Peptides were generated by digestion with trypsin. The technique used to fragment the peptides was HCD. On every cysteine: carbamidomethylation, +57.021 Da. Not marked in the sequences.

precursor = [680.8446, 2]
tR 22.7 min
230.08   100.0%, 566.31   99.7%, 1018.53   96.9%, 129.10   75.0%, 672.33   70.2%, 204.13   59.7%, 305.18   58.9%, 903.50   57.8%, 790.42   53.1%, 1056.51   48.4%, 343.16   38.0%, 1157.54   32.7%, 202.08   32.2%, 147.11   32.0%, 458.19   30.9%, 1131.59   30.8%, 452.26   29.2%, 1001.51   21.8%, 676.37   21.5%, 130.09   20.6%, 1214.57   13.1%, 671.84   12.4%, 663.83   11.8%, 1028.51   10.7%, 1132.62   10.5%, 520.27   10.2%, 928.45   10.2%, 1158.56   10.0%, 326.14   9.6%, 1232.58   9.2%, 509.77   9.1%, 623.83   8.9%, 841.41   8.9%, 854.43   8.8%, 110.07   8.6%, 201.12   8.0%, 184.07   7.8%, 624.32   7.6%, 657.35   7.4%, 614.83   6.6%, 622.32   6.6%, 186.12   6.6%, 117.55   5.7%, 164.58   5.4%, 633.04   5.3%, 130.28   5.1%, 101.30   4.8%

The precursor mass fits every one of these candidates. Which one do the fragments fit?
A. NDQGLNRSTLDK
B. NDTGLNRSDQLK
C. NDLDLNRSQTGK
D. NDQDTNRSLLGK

Option C, NDLDLNRSQTGK. Count the b and y ions that match: 6 for A, 6 for B, 21 for C and 8 for D.

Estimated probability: 0.99
Ion assignments:
| m/z | ion |
|---|---|
| 230.08 | b2+ |
| 566.31 | y10++ |
| 1018.53 | y9+ |
| 129.10 | y1-H2O+ |
| 672.33 | precursor-NH3++ |
| 204.13 | y2+ |
| 305.18 | y3+ |
| 903.50 | y8+ |
| 790.42 | y7+ |
| 1056.51 | b9+ |
| 343.16 | b3+ |
| 1157.54 | b10+ |
| 202.08 | a2+ |
| 147.11 | y1+ |
| 458.19 | b4+ |
| 1131.59 | y10+ |
| 452.26 | y8++ |
| 1001.51 | y9-NH3+ |
| 676.37 | y6+ |
| 130.09 | y1-NH3+ |
| 1214.57 | b11+ |
| 671.84 | precursor-H2O++ |
| 1028.51 | a9+ |
| 520.27 | y5+ |
| 928.45 | b8+ |
| 326.14 | b3-NH3+ |
| 509.77 | y9++ |
| 623.83 | y11++ |
| 841.41 | b7+ |
| 614.83 | y11-H2O++ |
| 186.12 | y2-H2O+ |